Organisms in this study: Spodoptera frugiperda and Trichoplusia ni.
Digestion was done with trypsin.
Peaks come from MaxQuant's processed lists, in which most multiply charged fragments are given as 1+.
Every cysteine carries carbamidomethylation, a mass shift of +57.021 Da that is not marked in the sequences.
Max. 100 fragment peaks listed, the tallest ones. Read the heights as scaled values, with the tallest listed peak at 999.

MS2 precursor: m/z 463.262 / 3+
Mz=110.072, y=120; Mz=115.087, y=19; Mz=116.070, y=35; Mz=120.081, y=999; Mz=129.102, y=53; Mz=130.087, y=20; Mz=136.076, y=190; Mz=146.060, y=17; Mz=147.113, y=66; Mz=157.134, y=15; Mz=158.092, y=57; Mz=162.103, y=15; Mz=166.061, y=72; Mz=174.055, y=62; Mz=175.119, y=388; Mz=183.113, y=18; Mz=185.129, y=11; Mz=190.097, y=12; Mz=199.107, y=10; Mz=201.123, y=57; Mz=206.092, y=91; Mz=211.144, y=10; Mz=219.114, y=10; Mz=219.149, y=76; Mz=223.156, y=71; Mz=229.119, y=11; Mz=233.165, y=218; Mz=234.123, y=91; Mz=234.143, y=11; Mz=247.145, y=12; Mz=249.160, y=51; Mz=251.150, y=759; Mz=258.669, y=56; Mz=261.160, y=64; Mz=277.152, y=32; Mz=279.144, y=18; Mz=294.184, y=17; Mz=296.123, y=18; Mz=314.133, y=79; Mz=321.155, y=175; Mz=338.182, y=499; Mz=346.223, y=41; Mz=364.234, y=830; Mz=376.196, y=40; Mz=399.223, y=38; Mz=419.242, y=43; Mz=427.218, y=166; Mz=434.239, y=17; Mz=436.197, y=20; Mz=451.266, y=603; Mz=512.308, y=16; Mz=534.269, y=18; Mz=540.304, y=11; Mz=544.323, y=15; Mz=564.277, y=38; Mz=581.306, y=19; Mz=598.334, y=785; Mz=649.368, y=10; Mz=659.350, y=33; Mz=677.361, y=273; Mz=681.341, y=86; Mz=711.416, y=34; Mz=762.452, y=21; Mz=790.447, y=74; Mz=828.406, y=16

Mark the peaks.
175.119: y1
338.182: y2
451.266: y3
598.334: y4
711.416: y5
251.150: b2
364.234: b3
677.361: b6
790.447: b7
158.092: y1-NH3
321.155: y2-NH3
434.239: y3-NH3
581.306: y4-NH3
346.223: b3-H2O
544.323: b5-H2O
659.350: b6-H2O
223.156: a2
649.368: a6
762.452: a7
199.107: internal PT
201.123: internal DI-CO
211.144: internal LP
229.119: internal DI
233.165: internal IF-CO
249.160: internal IY-CO
261.160: internal IF
277.152: internal IY
296.123: internal PTD-H2O
314.133: internal PTD
427.218: internal LPTD
110.072: H immonium
120.081: F immonium
136.076: Y immonium

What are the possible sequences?
LHLPTDIFIYR - secure

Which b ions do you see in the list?
b2, b3, b6 and b7.